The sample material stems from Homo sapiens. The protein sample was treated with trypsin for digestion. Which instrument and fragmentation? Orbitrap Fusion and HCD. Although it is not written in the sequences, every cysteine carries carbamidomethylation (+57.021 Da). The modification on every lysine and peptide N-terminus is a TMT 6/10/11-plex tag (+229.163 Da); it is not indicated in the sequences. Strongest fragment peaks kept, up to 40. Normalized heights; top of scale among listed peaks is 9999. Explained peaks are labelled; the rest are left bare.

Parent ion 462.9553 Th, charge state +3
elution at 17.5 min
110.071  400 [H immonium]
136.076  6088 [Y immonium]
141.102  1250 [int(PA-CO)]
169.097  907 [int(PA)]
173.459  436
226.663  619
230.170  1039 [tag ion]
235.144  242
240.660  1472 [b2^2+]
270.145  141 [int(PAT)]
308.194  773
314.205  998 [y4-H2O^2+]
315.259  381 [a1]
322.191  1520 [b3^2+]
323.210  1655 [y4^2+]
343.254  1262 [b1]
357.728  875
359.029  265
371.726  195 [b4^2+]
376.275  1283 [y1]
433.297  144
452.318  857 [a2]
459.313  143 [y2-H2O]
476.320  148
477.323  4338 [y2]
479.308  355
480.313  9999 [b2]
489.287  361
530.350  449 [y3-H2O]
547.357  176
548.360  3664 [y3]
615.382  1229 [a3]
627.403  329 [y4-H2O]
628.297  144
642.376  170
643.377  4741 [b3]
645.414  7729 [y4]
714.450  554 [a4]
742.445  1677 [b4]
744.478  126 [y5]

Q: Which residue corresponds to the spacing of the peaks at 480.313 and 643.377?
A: The match is tyrosine (Y): gap 163.064, residue mass 163.063.

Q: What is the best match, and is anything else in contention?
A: LHYVPATK
Confidence: 99%
Next best: none